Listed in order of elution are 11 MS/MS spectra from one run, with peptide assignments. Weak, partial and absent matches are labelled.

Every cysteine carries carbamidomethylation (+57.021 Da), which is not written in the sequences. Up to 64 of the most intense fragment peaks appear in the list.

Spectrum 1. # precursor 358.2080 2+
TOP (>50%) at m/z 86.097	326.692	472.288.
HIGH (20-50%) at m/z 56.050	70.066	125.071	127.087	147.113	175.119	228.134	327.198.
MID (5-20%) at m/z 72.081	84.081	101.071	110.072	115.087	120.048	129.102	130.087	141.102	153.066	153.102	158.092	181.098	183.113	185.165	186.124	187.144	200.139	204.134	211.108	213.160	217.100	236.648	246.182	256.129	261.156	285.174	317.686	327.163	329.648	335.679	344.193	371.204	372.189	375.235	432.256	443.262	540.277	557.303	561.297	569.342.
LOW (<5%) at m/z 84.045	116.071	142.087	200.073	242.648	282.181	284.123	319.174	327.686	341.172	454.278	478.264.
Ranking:
- VNIQGGK, 40%
Peaks accounted for: Imm-V 72.081 | Imm-Q-17 84.045 | Imm-K-17 84.081 | Imm-L/I 86.097 | Imm-Q 101.071 | y1-18 129.102 | y1-17 130.087 | y1 147.113 | a2 186.124 | y2 204.134 | y3 261.156 | b3 327.198 | y4-18 371.204 | y4-17 372.189

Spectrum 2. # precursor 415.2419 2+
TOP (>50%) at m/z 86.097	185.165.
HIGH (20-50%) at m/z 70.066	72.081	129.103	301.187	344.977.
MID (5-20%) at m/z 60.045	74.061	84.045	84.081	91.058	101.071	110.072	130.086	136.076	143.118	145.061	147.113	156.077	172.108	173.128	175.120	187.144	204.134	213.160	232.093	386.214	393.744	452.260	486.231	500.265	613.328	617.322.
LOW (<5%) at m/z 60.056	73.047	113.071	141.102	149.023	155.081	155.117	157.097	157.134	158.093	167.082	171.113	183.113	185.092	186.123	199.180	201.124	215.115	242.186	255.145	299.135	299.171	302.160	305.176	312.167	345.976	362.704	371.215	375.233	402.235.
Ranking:
- LVGGTTPGK, 70%
Peaks accounted for: Imm-P 70.066 | Imm-V 72.081 | Imm-T 74.061 | Imm-K-17 84.081 | Imm-L/I 86.097 | y1-18 129.103 | y1-17 130.086 | y1 147.113 | internal PG 155.081 | internal VG 157.097 | a2 185.165 | y2-18 186.123 | y2 204.134 | b2 213.160 | a3 242.186 | y3 301.187 | y4 402.235 | y7 617.322

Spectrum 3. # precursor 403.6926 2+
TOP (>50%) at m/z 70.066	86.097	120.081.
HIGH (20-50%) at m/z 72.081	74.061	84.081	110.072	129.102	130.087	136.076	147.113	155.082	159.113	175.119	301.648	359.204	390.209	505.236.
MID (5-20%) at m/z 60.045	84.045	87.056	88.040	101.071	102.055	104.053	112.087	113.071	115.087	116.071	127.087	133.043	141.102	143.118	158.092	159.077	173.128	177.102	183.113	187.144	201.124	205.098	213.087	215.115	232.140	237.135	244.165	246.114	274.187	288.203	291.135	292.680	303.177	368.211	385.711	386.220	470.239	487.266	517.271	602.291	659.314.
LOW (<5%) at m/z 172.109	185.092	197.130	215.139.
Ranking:
- FGPDGTGR, 90%
Error: -1.5 ppm | Source protein: A-kinase anchor protein 8 (AKAP8, O43823)
Peaks accounted for: Imm-P 70.066 | Imm-T 74.061 | Imm-D 88.040 | Imm-R-17 112.087 | Imm-F 120.081 | y1-17 158.092 | y1 175.119 | a2 177.102 | b2 205.098 | y2-17 215.115 | y2 232.140 | y6(2+) 301.648 | y4 390.209 | y5 505.236 | y6 602.291 | y7 659.314

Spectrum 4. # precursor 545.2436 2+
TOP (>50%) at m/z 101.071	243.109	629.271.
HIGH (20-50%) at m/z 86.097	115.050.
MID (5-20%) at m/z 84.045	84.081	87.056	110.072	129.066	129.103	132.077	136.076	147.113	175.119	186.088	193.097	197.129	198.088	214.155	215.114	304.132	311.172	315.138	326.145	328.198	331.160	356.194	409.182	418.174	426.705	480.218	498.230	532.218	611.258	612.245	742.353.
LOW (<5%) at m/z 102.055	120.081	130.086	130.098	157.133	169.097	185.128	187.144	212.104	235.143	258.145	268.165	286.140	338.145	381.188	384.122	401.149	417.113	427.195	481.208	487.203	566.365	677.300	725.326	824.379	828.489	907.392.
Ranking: unknown

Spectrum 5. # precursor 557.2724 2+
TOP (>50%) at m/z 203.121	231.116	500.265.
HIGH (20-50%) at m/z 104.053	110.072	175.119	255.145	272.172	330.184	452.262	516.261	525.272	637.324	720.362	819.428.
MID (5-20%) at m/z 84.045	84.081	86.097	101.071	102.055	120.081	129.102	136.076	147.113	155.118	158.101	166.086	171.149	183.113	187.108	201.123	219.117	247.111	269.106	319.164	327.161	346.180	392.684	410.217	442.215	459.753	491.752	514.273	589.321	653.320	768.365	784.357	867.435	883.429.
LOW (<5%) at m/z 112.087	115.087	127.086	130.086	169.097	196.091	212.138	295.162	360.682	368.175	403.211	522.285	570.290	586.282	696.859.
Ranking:
- MVVM[Oxidation]HPMPR, 90%
Error: +0.8 ppm | Source protein: Multifunctional protein CAD (CAD, P27708)
Peaks accounted for: Imm-M 104.053 | Imm-H 110.072 | Imm-R-17 112.087 | y1 175.119 | a2 203.121 | internal VM[Oxidation]-28 219.117 | b2 231.116 | internal VM[Oxidation] 247.111 | y2-17 255.145 | y2 272.172 | y5(2+) 319.164 | b3 330.184 | internal VVM[Oxidation] 346.180 | y6-64(2+) 360.682 | y6(2+) 392.684 | y3 403.211 | y7-64(2+) 410.217 | y7(2+) 442.215 | y8-64(2+) 459.753 | y8(2+) 491.752 | y4 500.265 | prec-64(2+) 525.272 | y5 637.324 | y6-64 720.362 | y6 784.357 | y7-64 819.428 | y7 883.429

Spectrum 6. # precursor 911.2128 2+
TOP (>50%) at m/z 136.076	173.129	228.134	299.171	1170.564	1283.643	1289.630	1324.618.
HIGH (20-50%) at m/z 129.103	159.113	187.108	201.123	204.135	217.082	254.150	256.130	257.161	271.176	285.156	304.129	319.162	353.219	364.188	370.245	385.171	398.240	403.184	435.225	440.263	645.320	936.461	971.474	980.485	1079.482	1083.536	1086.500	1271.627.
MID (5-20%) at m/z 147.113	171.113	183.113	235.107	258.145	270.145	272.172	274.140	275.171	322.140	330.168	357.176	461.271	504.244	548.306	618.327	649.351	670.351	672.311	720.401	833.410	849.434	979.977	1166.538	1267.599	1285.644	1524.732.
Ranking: unassigned

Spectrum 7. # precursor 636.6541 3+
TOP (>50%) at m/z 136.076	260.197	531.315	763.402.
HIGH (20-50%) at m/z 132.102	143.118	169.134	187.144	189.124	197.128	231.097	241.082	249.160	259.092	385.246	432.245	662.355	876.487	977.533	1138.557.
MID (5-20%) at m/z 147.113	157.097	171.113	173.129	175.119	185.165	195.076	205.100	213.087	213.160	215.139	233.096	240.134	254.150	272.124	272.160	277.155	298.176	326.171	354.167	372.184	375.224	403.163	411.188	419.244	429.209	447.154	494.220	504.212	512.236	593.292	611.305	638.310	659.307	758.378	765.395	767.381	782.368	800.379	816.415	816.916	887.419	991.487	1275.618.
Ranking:
- EELGTVNGMTITMVGDLK, 99%
Error: +1.3 ppm | Source protein: Multifunctional protein CAD (CAD, P27708)
Peaks accounted for: internal LG-28 143.118 | y1 147.113 | internal VG 157.097 | internal LG 171.113 | internal TI-28 187.144 | internal TI-18 197.128 | internal MT-28 205.100 | internal TI 215.139 | a2 231.097 | internal MT 233.096 | b2-18 241.082 | internal LGT-18 254.150 | b2 259.092 | y2 260.197 | internal VGD 272.124 | internal LGT 272.160 | b3-18 354.167 | y3 375.224 | internal MVGD 403.163 | b4-18 411.188 | y4 432.245 | b5-18 512.236 | y5 531.315 | b6-18 611.305 | y6 662.355 | y7 763.402 | b8-18 782.368 | b8 800.379 | y16-17(2+) 816.916 | y8 876.487 | y9 977.533

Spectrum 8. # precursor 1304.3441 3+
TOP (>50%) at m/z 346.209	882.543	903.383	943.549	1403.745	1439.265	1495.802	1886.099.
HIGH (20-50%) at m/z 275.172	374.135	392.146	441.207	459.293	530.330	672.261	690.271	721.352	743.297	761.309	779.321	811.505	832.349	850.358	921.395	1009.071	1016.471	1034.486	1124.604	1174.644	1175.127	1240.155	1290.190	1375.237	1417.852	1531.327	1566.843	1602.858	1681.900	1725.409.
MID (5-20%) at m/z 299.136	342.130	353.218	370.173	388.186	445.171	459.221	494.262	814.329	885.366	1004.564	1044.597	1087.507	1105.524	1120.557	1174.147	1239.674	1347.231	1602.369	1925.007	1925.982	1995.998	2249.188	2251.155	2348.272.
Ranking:
- EDFASGTAAALAGGITMVCAMPNTRPPIIDAPALALAQK, 90%
Error: +8.0 ppm | Source protein: Multifunctional protein CAD (CAD, P27708)
Peaks accounted for: y2 275.172 | y3 346.209 | internal APAL 353.218 | b3-18 374.135 | b3 392.146 | b4-18 445.171 | y4 459.293 | y5 530.330 | b7-18 690.271 | b8-18 761.309 | b8 779.321 | y8 811.505 | b9-18 832.349 | b9 850.358 | y9 882.543 | b10-18 903.383 | b10 921.395 | y18(2+) 943.549 | y19(2+) 1009.071 | b11-18 1016.471 | b11 1034.486 | y20(2+) 1044.597 | b12-18 1087.507 | b12 1105.524 | y21(2+) 1124.604 | y22(2+) 1174.147 | y22(2+)+i 1174.644 | y24(2+) 1290.190 | y26(2+) 1375.237 | y27(2+) 1403.745 | y14 1417.852 | y28(2+) 1439.265 | y29(2+) 1495.802 | y30(2+) 1531.327 | y31(2+) 1566.843 | y32(2+) 1602.369 | y32(2+)+i 1602.858 | y18 1886.099

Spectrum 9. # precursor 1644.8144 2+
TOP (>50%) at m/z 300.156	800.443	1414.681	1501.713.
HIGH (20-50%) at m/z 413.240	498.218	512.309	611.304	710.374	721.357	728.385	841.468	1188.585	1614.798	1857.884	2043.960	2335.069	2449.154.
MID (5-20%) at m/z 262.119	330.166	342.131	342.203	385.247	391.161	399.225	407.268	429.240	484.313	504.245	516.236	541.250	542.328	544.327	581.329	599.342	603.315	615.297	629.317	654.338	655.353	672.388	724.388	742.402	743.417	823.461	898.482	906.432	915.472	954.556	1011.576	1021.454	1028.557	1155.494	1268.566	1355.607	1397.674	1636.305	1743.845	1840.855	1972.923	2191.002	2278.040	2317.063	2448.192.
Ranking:
- ADIIVSELLGSFADNELSPECLDGAQHFLK, 99%
Error: +3.7 ppm | Source protein: Protein arginine N-methyltransferase 5 (PRMT5, O14744)
Peaks accounted for: b3 300.156 | internal SEL 330.166 | internal DII 342.203 | a4 385.247 | y3 407.268 | b4 413.240 | a5 484.313 | b5 512.309 | y4 544.327 | b6-18 581.329 | b6 599.342 | y5-17 655.353 | y5 672.388 | b7-18 710.374 | b7 728.385 | y6 743.417 | y7 800.443 | b8-18 823.461 | b8 841.468 | y8 915.472 | b9 954.556 | b10 1011.576 | y9 1028.557 | y10 1188.585 | y12 1414.681 | y13 1501.713 | y14 1614.798 | prec-17(2+) 1636.305 | y15 1743.845 | y16-17 1840.855 | y16 1857.884 | y17 1972.923 | y18 2043.960 | y19 2191.002 | y20 2278.040 | y21-18 2317.063 | y21 2335.069

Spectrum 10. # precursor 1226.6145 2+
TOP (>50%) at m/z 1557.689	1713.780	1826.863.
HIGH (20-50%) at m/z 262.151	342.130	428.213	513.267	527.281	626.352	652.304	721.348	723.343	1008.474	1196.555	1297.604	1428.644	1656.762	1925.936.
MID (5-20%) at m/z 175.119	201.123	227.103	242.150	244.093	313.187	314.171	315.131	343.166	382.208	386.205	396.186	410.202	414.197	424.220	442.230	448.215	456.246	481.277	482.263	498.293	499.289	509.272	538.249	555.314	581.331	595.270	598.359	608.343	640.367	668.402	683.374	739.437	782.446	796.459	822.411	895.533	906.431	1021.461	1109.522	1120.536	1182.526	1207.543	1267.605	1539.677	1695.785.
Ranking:
- LAGADVVLGVEMTSTGEVAGFGESR, 90%
Error: +7.9 ppm | Source protein: Multifunctional protein CAD (CAD, P27708)
Peaks accounted for: y1 175.119 | b3 242.150 | internal GAD 244.093 | y2 262.151 | b4 313.187 | internal DVV 314.171 | internal AGAD 315.131 | b5-18 410.202 | b5 428.213 | y4 448.215 | a6 499.289 | b6-18 509.272 | b6 527.281 | a7 598.359 | b7-18 608.343 | b7 626.352 | y6 652.304 | y7 723.343 | b8 739.437 | b9 796.459 | y8 822.411 | b10 895.533 | y10 1008.474 | y11 1109.522 | y12 1196.555 | y13 1297.604 | y14 1428.644 | y15-18 1539.677 | y15 1557.689 | y16 1656.762 | y17 1713.780 | y18 1826.863 | y19 1925.936

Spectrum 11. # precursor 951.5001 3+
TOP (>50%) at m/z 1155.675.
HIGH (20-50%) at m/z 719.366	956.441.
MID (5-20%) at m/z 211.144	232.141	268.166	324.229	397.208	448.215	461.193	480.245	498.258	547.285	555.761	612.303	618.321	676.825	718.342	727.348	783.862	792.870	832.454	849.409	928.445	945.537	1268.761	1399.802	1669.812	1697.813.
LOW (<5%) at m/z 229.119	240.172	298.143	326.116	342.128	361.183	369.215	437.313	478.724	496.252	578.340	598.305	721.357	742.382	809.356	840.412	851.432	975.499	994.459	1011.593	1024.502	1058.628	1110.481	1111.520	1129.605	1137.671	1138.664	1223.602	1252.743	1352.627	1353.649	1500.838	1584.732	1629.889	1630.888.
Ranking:
- CGSRPPPGFPGLETMLPLLLTAVSEGR, 99%
Error: +2.1 ppm | Source protein: Multifunctional protein CAD (CAD, P27708)
Peaks accounted for: internal LP 211.144 | y2 232.141 | internal PGL 268.166 | internal LPL 324.229 | y3 361.183 | internal PGLE 397.208 | internal LPLL 437.313 | y4 448.215 | b4 461.193 | b9(2+) 478.724 | internal PGLET 498.258 | y5 547.285 | b11(2+) 555.761 | y11(2+) 578.340 | b12(2+) 612.303 | y6 618.321 | b13(2+) 676.825 | b14-18(2+) 718.342 | y7 719.366 | b14(2+) 727.348 | b15-18(2+) 783.862 | b15(2+) 792.870 | y8 832.454 | b16-18(2+) 840.412 | b16(2+) 849.409 | a9 928.445 | y9 945.537 | b9 956.441 | y10 1058.628 | y11-18 1137.671 | y11 1155.675 | b12 1223.602 | y12 1268.761 | y13 1399.802 | y14 1500.838 | b15 1584.732 | y15 1629.889 | y15+i 1630.888 | a16 1669.812 | b16 1697.813

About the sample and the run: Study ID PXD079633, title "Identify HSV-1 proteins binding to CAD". Organism(s): Homo sapiens. The sample: strain: HEK293T; material: cell lysate; genotype: overexpression of Flag-tagged CAD; treatment: HSV-1 infection. Protease: trypsin. The fragmentation method was HCD, and the measurements were made on Q Exactive.